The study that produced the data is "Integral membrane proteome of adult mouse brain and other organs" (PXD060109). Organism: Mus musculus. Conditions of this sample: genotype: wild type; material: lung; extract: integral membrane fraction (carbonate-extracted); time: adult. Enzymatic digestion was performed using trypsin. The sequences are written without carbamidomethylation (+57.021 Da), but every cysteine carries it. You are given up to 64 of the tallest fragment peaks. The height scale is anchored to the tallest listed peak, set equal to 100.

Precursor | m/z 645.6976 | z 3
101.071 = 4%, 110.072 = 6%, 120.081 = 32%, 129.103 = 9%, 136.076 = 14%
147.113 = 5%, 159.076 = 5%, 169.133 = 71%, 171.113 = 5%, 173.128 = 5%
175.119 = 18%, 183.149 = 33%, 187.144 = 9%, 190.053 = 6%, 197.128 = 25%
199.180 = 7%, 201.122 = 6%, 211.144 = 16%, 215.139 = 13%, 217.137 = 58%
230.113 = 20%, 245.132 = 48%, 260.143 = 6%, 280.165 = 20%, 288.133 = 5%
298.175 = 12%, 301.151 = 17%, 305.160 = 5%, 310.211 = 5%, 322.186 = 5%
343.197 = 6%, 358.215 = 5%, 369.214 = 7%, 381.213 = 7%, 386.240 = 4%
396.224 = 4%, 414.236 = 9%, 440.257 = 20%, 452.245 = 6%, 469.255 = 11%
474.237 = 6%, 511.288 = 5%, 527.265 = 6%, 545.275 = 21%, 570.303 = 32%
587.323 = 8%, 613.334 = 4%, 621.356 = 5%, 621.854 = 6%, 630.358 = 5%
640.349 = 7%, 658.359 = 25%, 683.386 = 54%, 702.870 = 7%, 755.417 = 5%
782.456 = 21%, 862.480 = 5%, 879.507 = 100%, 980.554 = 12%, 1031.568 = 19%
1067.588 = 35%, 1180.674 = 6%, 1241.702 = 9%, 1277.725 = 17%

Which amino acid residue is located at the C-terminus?
Arginine (R)

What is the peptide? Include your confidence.
LMITGAAPISTPVLTFFR
Estimated confidence: almost certain, 99%

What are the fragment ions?
y1 = 175.119, y2 = 322.186, y3 = 469.255, y4 = 570.303, y5 = 683.386, y6 = 782.456, y7 = 879.507, y7++ = 440.257, y8 = 980.554, y9 = 1067.588, y10 = 1180.674, y11 = 1277.725, b2 = 245.132, b3 = 358.215, b6 = 587.323, b7 = 658.359, b8 = 755.417, y2-NH3 = 305.160, y7-NH3 = 862.480, y11-H2O++ = 630.358, b7-H2O = 640.349, a2 = 217.137, int. TG = 159.076, int. PV-CO = 169.133, int. IS-CO = 173.128, int. PI-CO = 183.149, int. IT-CO = 187.144, int. PV = 197.128, int. IS = 201.122, int. PI = 211.144, int. IT = 215.139, int. TGA = 230.113, int. PIS-H2O = 280.165, int. PIS = 298.175, int. TGAA = 301.151, int. PVL = 310.211, int. ITGA = 343.197, int. APIS = 369.214, immonium F = 120.081

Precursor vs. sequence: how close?
Calculated m/z 645.6973 implies an error of +0.5 ppm.